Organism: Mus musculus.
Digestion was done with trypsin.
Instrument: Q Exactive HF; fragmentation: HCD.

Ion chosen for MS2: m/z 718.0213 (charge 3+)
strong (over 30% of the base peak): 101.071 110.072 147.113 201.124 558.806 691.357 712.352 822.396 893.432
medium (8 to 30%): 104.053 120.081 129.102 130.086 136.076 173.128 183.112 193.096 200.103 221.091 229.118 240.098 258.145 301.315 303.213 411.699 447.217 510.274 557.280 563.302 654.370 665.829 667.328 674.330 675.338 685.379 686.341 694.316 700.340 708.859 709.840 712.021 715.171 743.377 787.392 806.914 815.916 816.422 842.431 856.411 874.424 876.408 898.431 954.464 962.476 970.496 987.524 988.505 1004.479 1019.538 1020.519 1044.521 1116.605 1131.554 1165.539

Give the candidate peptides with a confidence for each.
EVSDRISSLGSQAMQMERK
How sure: high, 99%

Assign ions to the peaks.
Q immonium = 101.071 | M immonium = 104.053 | y1-H2O = 129.102 | y1-NH3 = 130.086 | y1 = 147.113 | internal QA = 200.103 | a2 = 201.124 | b2 = 229.118 | internal SLG = 258.145 | y2 = 303.213 | y6++ = 411.699 | y7++ = 447.217 | b11-H2O++ = 557.280 | y4 = 563.302 | b13++ = 665.829 | y5-NH3 = 674.330 | y5 = 691.357 | parent-H2O+++ = 712.021 | parent-NH3+++ = 712.352 | b7 = 787.392 | y6 = 822.396 | b8-H2O = 856.411 | b8 = 874.424 | y7-NH3 = 876.408 | y7 = 893.432 | y17++ = 962.476 | b9-NH3 = 970.496 | b9 = 987.524 | y8-NH3 = 1004.479 | b10 = 1044.521 | b11 = 1131.554 | y10 = 1165.539

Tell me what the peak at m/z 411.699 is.
The peak at m/z 411.699 is assigned to y6++, which represents the last 6 residues (MQMERK), charge 2+.